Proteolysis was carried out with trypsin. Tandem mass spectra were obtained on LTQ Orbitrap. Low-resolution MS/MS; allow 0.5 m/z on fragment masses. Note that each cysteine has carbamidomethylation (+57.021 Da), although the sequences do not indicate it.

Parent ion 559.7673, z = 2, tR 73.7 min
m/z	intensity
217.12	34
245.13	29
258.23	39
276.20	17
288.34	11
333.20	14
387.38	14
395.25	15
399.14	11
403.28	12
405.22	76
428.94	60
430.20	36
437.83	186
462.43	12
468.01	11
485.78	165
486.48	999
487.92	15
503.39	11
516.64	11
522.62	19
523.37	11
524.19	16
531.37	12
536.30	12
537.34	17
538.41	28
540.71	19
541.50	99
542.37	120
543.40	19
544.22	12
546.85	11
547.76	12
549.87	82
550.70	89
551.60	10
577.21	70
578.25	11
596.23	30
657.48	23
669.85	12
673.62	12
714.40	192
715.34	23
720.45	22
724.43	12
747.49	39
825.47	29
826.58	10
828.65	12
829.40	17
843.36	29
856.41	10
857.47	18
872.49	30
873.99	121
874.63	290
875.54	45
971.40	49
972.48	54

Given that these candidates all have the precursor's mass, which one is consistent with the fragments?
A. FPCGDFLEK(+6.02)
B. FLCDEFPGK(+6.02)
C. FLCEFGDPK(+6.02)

A fits best. Totals of matched b and y ions: 13 for A, 3 for B and 3 for C.

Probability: 0.99
Fragment ions:
  486.48 y8^2
  714.40 y6
  437.83 y7^2
  542.37 y4
  550.70 parent-H2O^2
  405.22 b3
  577.21 b5
  971.40 y8
  217.12 a2
  245.13 b2
  715.34 y6 isotope
  657.48 y5
  543.40 y4 isotope
  578.25 b5 isotope